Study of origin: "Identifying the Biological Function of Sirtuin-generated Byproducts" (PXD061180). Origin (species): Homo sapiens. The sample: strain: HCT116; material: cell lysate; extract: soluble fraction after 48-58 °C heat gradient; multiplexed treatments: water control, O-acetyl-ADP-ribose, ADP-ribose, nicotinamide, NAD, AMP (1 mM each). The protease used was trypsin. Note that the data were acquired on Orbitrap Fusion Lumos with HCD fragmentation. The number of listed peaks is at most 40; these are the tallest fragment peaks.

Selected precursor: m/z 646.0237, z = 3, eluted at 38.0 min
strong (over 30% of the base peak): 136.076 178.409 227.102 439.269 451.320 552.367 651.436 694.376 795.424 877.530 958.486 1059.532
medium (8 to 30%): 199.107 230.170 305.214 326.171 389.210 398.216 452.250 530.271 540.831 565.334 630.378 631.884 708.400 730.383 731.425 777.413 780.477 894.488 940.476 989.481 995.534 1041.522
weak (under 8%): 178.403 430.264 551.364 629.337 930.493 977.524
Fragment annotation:
451.320  y1
552.367  y2
651.436  y3
780.477  y4
877.530  y5
439.269  y5^2
452.250  b1
565.334  b2
694.376  b3
795.424  b4
958.486  b5
1059.532  b6
430.264  y5-18^2
630.378  b3-64
731.425  b4-64
777.413  b4-18
894.488  b5-64
940.476  b5-18
995.534  b6-64
1041.522  b6-18
930.493  a5
199.107  internal TP
227.102  internal PE
326.171  internal PEV
136.076  imm. Y
305.214  whole tag
Top candidate: [TMTpro]-M[Oxidation]LETYTPEVTK[TMTpro], 99%
Bonds covered: 10 of 10
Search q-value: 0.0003
Protein: Exportin-7 (XPO7, Q9UIA9)
Observed mass: 1935.049 Da
Stretches of unproven order: none